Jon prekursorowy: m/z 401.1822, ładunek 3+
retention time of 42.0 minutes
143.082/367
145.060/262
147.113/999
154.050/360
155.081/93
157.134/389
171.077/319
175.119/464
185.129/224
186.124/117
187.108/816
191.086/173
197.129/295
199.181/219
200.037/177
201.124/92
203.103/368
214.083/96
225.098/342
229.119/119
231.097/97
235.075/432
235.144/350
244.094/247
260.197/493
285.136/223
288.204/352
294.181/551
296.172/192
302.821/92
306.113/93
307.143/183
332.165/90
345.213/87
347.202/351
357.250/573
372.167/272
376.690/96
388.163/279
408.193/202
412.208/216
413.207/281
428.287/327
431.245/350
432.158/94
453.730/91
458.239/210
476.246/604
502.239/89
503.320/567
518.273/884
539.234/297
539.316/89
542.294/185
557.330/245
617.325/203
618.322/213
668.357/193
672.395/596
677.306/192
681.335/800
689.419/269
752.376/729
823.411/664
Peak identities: y1 (147.113); y4 (518.273); y5 (681.335); y6 (752.376); y7 (823.411); y2 (294.181); y3 (431.245); int YSH (388.163); int SHF (372.167); b2 (145.060); y7(2+) (412.208); y6(2+) (376.690); b3-H2O (214.083); b5-H2O (432.158); int SM(ox)A (306.113); y5-H2O(2+) (332.165)
Candidates, best first:
  GSSM(ox)AAYSHFK | 0.99
Chemical formula: C52H76N14O17S; Monoisotopic mass: 1200.5234 Da; Precursor error: +1.2 ppm; Bond coverage: 8 of 10; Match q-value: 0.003; Protein's organism: Bdellovibrio bacteriovorus; Neutral mass: 1200.525 Da; Residues whose order the peaks leave open: G1-S2, S3-M4

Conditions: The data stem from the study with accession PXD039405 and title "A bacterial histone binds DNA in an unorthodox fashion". Experimental condition: organism: Bdellovibrio bacteriovorus; material: cells; extract: whole cell extract; method: Q Exactive, HCD, 120 min gradient. Cleaved with trypsin. The method of fragmentation was HCD.